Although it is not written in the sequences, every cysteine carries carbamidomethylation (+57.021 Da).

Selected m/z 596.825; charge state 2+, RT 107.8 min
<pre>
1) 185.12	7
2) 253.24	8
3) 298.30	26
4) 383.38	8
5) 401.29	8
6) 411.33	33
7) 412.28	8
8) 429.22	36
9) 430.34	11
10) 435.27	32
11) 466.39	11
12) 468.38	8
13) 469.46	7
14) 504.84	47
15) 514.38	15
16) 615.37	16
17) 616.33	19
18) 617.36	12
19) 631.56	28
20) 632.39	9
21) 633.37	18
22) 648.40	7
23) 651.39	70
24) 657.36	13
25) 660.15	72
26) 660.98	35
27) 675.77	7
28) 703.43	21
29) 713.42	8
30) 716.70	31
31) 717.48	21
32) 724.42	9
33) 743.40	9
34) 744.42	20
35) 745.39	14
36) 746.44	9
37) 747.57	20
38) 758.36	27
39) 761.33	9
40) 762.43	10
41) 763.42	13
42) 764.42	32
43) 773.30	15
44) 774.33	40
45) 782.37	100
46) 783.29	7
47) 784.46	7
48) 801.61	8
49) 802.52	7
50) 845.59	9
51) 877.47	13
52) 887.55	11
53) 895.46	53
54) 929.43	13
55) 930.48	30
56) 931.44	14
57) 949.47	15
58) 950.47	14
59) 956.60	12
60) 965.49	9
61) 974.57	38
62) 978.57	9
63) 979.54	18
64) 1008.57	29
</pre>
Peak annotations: 435.27 [y3], 651.39 [y5], 782.37 [y6], 895.46 [y7], 1008.57 [y8], 504.84 [y8++], 185.12 [b2], 298.30 [b3], 411.33 [b4], 657.36 [b6], 758.36 [b7], 633.37 [y5-H2O], 877.47 [y7-H2O], 383.38 [a4], 514.38 [a5], 412.28 [b4 iso1], 783.29 [y6 iso1]
Possible peptides:
1. AIILMDTPYR, 90%
2. AIIIMDTPYR, 10%
Mass alone cannot separate the I and L versions.
Mods: none; Elemental formula: C54H89N13O15S; Calculated monoisotopic mass: 1191.6322 Da; Share of listed intensity explained: 39%; Neutral mass: 1191.635 Da; Order taken from the database: A1-I2, P8-R10

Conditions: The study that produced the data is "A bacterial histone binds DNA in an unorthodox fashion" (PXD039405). Sample conditions: organism: Bdellovibrio bacteriovorus; material: cells; extract: sucrose gradient top fraction (soluble cytosolic proteins); method: LTQ Orbitrap Velos, CID, 120 min stepped gradient. Enzymatic digestion was performed using trypsin. Ion dissociation was performed by CID. Fragment tolerance: 0.5 m/z.